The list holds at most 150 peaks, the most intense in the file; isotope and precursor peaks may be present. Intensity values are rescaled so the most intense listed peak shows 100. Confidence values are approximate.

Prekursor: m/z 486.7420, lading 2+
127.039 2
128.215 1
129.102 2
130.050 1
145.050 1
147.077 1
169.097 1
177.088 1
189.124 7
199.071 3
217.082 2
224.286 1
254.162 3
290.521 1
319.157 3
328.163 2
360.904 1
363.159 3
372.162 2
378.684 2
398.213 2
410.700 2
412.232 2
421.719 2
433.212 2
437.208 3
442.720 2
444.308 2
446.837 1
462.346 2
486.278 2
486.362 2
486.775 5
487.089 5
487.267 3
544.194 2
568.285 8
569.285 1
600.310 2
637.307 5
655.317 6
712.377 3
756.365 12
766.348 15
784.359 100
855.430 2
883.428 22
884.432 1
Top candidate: RPGEQSEVA
P(correct): 98%
Mods: none; Mass error: +2.3 ppm; Backbone bonds with an ion: 5 of 8; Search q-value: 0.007; Order not shown by the fragments: R1-P2, G3-Q5
Fragment assignments: 189.124 (y2+); 254.162 (b2+); 568.285 (b5+); 655.317 (b6+); 328.163 (b6++); 784.359 (b7+); 883.428 (b8+); 637.307 (b6-H2O+); 319.157 (b6-H2O++); 766.348 (b7-H2O+); 433.212 (b8-H2O++); 756.365 (a7+); 855.430 (a8+); 199.071 (int. SE-H2O); 217.082 (int. SE); 569.285 (b5+ 13C); 884.432 (b8+ 13C)

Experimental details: Sample species: Homo sapiens. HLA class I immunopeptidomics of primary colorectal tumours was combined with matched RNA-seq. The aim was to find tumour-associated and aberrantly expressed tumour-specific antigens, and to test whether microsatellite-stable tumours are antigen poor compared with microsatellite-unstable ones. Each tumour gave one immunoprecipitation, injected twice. Experimental condition: material: primary tumor tissue (large intestine); clinical group: mucinous adenocarcinoma; extract: HLA class I peptides (W6/32 immunoprecipitation). The peptides were not produced by a protease digestion step. Tandem mass spectra were obtained on Orbitrap Ascend.